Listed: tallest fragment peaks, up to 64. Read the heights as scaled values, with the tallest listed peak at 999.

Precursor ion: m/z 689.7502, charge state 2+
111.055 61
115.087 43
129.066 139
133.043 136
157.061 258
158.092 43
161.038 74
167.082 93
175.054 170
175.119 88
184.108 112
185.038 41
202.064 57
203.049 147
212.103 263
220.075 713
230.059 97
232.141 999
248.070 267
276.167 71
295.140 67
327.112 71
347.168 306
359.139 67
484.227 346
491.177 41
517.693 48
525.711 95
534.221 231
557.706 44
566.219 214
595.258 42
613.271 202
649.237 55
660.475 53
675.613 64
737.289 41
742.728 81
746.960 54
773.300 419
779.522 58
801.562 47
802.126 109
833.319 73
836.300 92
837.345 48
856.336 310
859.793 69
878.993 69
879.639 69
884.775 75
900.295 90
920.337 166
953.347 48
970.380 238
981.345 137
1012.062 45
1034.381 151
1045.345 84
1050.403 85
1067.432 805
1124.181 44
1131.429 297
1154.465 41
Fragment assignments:
| m/z | ion |
|---|---|
| 175.119 | y1 +R |
| 232.141 | y2 +G |
| 347.168 | y3 +D |
| 484.227 | y4 +H |
| 613.271 | y5 +E |
| 773.300 | y6 +C[+57.0215] |
| 920.337 | y7 +M[+15.9949] |
| 1034.381 | y8 +N |
| 517.693 | y8++ |
| 1131.429 | y9 +P |
| 566.219 | y9++ |
| 248.070 | b2 +C[+57.0215]S |
| 158.092 | y1-NH3 |
| 595.258 | y5-H2O |
| 856.336 | y7-CH4SO |
| 970.380 | y8-CH4SO |
| 1067.432 | y9-CH4SO |
| 534.221 | y9-CH4SO++ |
| 557.706 | y9-NH3++ |
| 1154.465 | y10-CH4SO |
| 230.059 | b2-H2O |
| 327.112 | b3-H2O |
| 133.043 | a1 |
| 220.075 | a2 |
| 184.108 | internal PN-CO |
| 212.103 | internal PN |
| 359.139 | internal PNM[+15.9949] |
Peptide call: C[+57.0215]SPNM[+15.9949]C[+57.0215]EHDGR
Conf.: confident
Elemental formula: C50H79N19O21S3
Intensity explained: 70%
Source protein: Contactin-associated protein 1 (CNTNAP1, P78357)
Location: 544-554
Species: Homo sapiens

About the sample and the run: Organism of origin: Homo sapiens. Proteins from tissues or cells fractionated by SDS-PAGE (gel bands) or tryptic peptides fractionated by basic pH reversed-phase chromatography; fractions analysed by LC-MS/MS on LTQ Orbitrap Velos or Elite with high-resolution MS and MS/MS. Enzyme: trypsin. Precursors were fragmented using HCD.